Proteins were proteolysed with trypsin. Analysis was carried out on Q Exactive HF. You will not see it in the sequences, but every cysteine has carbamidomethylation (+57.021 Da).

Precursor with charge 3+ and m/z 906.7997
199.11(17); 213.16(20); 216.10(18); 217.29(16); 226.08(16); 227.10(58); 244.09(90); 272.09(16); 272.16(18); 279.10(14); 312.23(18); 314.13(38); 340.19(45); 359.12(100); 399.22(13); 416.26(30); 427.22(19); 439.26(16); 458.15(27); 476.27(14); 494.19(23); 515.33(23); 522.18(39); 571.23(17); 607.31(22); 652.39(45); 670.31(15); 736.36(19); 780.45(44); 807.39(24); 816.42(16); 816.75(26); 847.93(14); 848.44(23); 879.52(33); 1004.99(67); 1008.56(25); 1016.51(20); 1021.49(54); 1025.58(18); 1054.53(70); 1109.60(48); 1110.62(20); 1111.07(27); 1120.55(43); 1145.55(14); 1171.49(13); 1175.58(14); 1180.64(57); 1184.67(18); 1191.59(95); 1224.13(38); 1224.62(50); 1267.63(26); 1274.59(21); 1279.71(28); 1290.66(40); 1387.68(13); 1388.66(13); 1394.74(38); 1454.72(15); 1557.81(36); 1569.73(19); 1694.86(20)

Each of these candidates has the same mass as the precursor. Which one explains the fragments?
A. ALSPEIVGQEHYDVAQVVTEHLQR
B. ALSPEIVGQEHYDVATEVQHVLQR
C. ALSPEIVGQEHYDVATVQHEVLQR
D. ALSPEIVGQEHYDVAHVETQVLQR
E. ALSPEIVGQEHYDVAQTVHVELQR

B fits best.

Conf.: 99%
Interpreted peaks:
272.16: b3
314.13: SPE internal
340.19: PEI internal
399.22: EIVG internal
416.26: y3
427.22: LSPE internal
439.26: PEIV internal
515.33: y4
652.39: y5
780.45: y6
816.42: y21+++
816.75: y21+++ 13C
847.93: y14++
848.44: y14++ 13C
879.52: y7
1004.99: y17++
1008.56: y8
1054.53: y18++
1109.60: y9
1111.07: y19++
1175.58: y20++
1180.64: y10
1224.13: y21++
1267.63: y22++
1279.71: y11
1394.74: y12
1557.81: y13
1694.86: y14
Probably co-isolated: NEDYVAVDVAEMDITK, charge 2, m/z 906.42; its peaks: b2 244.09, b3 359.12, y4 476.27, b4 522.18, y5 607.31, y6 736.36, y7 807.39, y9 1021.49, y10 1120.55, y11 1191.59, y12 1290.66